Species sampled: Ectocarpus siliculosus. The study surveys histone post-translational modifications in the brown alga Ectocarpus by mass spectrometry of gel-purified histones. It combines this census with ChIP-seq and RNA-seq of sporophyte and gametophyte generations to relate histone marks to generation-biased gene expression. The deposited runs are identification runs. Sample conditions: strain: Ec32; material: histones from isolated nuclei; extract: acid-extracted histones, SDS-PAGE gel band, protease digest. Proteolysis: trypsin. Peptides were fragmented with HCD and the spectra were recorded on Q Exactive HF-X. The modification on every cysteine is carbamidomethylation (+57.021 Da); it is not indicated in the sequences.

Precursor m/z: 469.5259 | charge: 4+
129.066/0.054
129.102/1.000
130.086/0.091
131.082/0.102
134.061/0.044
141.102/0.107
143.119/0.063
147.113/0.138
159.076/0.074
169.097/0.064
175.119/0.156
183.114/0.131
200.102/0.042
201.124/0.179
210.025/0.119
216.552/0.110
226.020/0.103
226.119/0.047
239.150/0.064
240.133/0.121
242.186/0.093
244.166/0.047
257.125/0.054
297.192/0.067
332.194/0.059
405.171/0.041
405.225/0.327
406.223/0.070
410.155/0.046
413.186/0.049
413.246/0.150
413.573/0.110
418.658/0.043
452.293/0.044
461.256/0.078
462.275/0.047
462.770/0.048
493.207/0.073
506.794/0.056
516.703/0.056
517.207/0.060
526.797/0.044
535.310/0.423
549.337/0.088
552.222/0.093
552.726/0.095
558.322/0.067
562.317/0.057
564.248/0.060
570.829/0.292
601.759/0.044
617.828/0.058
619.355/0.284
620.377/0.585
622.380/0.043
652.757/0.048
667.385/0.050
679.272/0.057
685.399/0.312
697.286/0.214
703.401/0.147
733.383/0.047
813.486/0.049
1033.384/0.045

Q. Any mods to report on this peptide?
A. No, none.

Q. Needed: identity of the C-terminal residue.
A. Lysine, K.

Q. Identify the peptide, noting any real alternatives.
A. EVLKPAPAGAQKPQKGQK
How sure: very high, 99%

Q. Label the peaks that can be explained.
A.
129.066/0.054 n/a
129.102/1.000 y1-18
130.086/0.091 y1-17
131.082/0.102 n/a
134.061/0.044 n/a
141.102/0.107 n/a
143.119/0.063 n/a
147.113/0.138 y1
159.076/0.074 n/a
169.097/0.064 n/a
175.119/0.156 n/a
183.114/0.131 n/a
200.102/0.042 internal AGA
201.124/0.179 a2
210.025/0.119 n/a
216.552/0.110 n/a
226.020/0.103 n/a
226.119/0.047 internal PAG
239.150/0.064 n/a
240.133/0.121 internal APA
242.186/0.093 n/a
244.166/0.047 n/a
257.125/0.054 internal GAQ
297.192/0.067 internal KPA
332.194/0.059 y3
405.171/0.041 n/a
405.225/0.327 n/a
406.223/0.070 n/a
410.155/0.046 n/a
413.186/0.049 n/a
413.246/0.150 n/a
413.573/0.110 n/a
418.658/0.043 n/a
452.293/0.044 n/a
461.256/0.078 n/a
462.275/0.047 n/a
462.770/0.048 y8-17^2
493.207/0.073 n/a
506.794/0.056 y9^2
516.703/0.056 n/a
517.207/0.060 n/a
526.797/0.044 y10-17^2
535.310/0.423 y10^2
549.337/0.088 b5-18
552.222/0.093 n/a
552.726/0.095 n/a
558.322/0.067 n/a
562.317/0.057 y11-17^2
564.248/0.060 n/a
570.829/0.292 y11^2
601.759/0.044 n/a
617.828/0.058 n/a
619.355/0.284 y12^2
620.377/0.585 b6-18
622.380/0.043 n/a
652.757/0.048 n/a
667.385/0.050 n/a
679.272/0.057 n/a
685.399/0.312 y6
697.286/0.214 n/a
703.401/0.147 y14^2
733.383/0.047 n/a
813.486/0.049 n/a
1033.384/0.045 n/a

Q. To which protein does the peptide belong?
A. peptidylprolyl isomerase (Esi_0343_0034, D7FYG9), residues 6 to 23.

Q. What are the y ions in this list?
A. y1, y3, y6, y9, y10, y11, y12 and y14.